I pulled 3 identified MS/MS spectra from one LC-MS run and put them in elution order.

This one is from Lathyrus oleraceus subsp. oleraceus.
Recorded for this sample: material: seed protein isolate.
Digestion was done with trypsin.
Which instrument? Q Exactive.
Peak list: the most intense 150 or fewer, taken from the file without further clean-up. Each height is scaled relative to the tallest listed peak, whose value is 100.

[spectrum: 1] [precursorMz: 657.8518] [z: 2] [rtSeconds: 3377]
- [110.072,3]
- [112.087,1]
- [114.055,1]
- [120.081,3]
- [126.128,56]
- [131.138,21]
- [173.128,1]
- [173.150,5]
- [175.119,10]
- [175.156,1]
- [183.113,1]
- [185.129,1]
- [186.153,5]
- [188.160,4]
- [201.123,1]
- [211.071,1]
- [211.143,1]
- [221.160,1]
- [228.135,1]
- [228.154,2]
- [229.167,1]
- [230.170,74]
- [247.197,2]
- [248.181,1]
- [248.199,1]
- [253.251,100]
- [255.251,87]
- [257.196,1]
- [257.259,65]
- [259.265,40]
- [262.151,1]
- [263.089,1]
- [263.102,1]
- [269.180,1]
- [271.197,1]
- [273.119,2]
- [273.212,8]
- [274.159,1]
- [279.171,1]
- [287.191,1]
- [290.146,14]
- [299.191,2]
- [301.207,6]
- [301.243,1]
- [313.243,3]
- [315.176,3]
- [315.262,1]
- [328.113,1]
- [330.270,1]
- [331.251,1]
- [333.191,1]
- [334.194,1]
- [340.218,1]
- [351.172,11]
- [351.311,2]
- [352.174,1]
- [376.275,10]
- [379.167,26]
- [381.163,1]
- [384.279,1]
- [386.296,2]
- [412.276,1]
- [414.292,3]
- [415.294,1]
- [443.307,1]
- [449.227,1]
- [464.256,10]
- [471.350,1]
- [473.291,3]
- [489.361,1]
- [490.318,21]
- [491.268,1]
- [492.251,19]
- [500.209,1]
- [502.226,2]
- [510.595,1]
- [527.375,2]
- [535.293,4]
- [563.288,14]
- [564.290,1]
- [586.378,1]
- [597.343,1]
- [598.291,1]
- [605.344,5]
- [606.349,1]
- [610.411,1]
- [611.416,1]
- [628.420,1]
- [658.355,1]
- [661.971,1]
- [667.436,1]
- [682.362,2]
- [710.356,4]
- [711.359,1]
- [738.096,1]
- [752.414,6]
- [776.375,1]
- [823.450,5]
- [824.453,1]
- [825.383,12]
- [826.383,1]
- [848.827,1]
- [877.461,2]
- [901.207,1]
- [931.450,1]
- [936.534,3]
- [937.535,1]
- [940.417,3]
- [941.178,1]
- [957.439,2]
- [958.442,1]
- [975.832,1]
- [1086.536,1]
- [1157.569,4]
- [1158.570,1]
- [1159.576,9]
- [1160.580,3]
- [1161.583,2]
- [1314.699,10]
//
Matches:
1) [+229.1629]-C[+45.9877]LAFDNK[+229.1629], probability 90%
Fragment assignments: 120.081 Imm-F; 126.128 reporter ion; 131.138 reporter ion; 230.170 tag ion; 351.172 a1; 352.174 a1 M+1; 376.275 y1; 379.167 b1; 464.256 a2; 473.291 y2-NH3; 490.318 y2; 492.251 b2; 535.293 a3; 563.288 b3; 564.290 b3 M+1; 605.344 y3; 606.349 y3 M+1; 682.362 a4; 710.356 b4; 711.359 b4 M+1; 752.414 y4; 823.450 y5; 824.453 y5 M+1; 825.383 b5; 826.383 b5 M+1; 936.534 y6; 937.535 y6 M+1; 1314.699 precursor

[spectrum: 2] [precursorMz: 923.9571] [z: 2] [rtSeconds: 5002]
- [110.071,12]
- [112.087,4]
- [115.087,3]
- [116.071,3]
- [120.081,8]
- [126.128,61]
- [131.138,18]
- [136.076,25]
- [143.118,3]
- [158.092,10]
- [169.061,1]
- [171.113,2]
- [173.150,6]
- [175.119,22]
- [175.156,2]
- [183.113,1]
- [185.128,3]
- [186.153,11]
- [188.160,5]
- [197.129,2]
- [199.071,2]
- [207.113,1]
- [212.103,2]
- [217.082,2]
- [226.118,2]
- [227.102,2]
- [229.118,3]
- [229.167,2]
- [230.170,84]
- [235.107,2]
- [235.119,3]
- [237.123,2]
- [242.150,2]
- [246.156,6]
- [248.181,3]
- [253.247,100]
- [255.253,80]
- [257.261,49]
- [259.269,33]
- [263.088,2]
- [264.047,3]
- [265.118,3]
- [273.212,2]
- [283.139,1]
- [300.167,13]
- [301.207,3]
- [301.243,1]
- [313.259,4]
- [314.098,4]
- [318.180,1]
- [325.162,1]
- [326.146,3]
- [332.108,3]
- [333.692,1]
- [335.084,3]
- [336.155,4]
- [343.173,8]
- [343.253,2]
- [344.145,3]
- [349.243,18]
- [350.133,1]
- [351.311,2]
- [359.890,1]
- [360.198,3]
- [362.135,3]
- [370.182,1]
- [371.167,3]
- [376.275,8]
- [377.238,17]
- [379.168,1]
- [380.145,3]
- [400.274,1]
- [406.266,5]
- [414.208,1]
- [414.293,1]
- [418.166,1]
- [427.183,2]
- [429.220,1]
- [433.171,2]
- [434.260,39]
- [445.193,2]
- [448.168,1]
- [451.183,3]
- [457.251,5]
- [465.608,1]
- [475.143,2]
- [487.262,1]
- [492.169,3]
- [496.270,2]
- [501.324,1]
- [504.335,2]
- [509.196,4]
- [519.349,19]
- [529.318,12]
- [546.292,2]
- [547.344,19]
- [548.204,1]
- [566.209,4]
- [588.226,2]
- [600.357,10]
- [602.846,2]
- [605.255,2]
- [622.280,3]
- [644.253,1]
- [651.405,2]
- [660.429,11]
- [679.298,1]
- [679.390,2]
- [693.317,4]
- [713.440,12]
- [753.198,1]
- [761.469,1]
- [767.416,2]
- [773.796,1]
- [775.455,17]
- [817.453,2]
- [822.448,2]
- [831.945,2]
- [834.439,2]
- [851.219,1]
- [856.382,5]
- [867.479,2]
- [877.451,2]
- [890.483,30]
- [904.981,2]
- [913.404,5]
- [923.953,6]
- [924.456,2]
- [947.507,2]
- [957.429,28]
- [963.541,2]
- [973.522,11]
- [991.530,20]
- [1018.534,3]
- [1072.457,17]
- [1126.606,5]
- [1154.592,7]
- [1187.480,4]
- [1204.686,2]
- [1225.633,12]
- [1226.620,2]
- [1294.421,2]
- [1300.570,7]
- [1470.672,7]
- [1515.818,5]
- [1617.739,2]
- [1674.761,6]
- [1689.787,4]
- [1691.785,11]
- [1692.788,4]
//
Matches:
1) [+229.1629]-FGILDDTYALC[+45.9877]NAR, probability 90%
Fragment assignments: 112.087 Imm-R-NH3; 120.081 Imm-F; 126.128 reporter ion; 131.138 reporter ion; 136.076 Imm-Y; 158.092 y1-NH3; 175.119 y1; 230.170 tag ion; 246.156 y2; 314.098 DDT-H2O internal; 332.108 DDT internal; 335.084 C[+45.9877]NA internal; 336.155 TYA internal; 343.173 y3-NH3; 344.145 LDD internal; 349.243 a1; 360.198 y3; 362.135 DTY-H2O internal; 377.238 b1; 380.145 DTY internal; 406.266 a2; 434.260 b2; 445.193 LDDT internal; 448.168 ALC[+45.9877]N internal; 451.183 DTYA internal; 492.169 y4-NH3; 509.196 y4; 519.349 a3; 547.344 b3; 605.255 y5-NH3; 622.280 y5; 660.429 b4; 693.317 y6; 775.455 b5; 856.382 y7; 890.483 b6; 923.953 precursor++; 924.456 precursor++ M+1; 957.429 y8; 963.541 a7; 973.522 b7-H2O; 991.530 b7; 1072.457 y9; 1126.606 a8; 1154.592 b8; 1187.480 y10; 1225.633 b9; 1300.570 y11; 1470.672 y13

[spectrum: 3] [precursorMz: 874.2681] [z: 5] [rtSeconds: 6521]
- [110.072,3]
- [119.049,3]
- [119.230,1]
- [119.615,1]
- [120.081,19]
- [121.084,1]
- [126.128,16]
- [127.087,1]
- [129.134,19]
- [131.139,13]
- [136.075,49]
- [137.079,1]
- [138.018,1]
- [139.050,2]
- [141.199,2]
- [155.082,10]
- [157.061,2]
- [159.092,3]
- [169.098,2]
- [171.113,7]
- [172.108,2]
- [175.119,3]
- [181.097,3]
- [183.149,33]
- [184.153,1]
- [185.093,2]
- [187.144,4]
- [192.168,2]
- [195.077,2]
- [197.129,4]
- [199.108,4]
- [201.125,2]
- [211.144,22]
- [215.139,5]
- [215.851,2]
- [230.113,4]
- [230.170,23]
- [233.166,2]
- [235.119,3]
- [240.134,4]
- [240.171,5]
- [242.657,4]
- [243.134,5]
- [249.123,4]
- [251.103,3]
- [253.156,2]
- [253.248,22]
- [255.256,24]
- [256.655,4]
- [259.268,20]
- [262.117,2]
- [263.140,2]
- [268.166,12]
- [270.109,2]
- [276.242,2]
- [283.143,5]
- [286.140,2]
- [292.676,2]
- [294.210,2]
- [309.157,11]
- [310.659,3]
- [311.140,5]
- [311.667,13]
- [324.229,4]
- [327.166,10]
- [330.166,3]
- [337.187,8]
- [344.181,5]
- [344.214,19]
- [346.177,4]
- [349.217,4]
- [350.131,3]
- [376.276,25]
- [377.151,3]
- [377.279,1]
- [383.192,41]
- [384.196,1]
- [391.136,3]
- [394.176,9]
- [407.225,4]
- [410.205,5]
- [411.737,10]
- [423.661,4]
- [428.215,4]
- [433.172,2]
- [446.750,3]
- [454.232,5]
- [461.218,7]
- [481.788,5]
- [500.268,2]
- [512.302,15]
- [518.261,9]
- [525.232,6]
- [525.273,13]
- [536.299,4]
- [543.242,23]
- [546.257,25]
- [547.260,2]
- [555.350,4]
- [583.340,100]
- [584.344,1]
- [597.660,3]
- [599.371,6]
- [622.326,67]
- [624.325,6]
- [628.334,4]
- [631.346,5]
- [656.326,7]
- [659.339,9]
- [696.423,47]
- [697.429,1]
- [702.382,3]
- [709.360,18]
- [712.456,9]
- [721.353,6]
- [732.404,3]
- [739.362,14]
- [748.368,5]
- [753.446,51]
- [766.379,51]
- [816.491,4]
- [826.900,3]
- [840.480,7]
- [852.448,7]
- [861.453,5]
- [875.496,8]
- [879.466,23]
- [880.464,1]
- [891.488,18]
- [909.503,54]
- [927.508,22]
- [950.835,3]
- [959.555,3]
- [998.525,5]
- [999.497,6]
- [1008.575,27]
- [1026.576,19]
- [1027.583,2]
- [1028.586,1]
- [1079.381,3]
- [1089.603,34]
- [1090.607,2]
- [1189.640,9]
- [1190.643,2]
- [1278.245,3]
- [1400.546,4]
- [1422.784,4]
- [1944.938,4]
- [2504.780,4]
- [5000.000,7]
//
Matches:
1) [+229.1629]-NPAALGSSVYFTAPGLDYIPTQTDLTIEIPILGSPC[+45.9877]K[+229.1629], probability 90%
Fragment assignments: 120.081 Imm-F; 121.084 Imm-F M+1; 126.128 reporter ion; 127.087 PG-CO internal; 129.134 reporter ion; 131.139 reporter ion; 136.075 Imm-Y; 137.079 Imm-Y M+1; 155.082 PG internal; 169.098 PA internal; 171.113 LG internal; 181.097 PT-H2O internal; 183.149 IP-CO internal; 184.153 IP-CO internal M+1; 185.093 SP internal; 187.144 LT-CO internal; 197.129 LT-H2O internal; 199.108 PT internal; 211.144 IP internal; 215.139 LT internal; 230.113 TQ internal; 230.170 tag ion; 240.134 PAA internal; 243.134 IE internal; 249.123 FT internal; 263.140 y2++; 268.166 PGL internal; 283.143 YF-CO internal; 286.140 GLD internal; 309.157 PTQ-H2O internal; 311.140 YF internal; 311.667 y3++; 324.229 IPI internal; 327.166 PTQ internal; 330.166 TDL internal; 344.181 TIE internal; 344.214 b1; 346.177 y4-H2O++; 376.276 y1; 377.279 y1 M+1; 383.192 PGLD internal; 384.196 PGLD internal M+1; 410.205 VYF internal; 428.215 PTQT internal; 512.302 b3; 525.273 y2; 536.299 y8-H2O++; 543.242 PTQTD internal; 546.257 PGLDY internal; 547.260 PGLDY internal M+1; 583.340 b4; 584.344 b4 M+1; 622.326 y3; 656.326 PTQTDL internal; 659.339 PGLDYI internal; 696.423 b5; 697.429 b5 M+1; 709.360 y4; 748.368 y5-H2O; 753.446 b6; 766.379 y5; 840.480 b7; 861.453 y6-H2O; 879.466 y6; 880.464 y6 M+1; 909.503 b8-H2O; 927.508 b8; 1008.575 b9-H2O; 1026.576 b9; 1027.583 b9 M+1; 1028.586 b9 M+2; 1089.603 y8; 1090.607 y8 M+1; 1189.640 b10; 1190.643 b10 M+1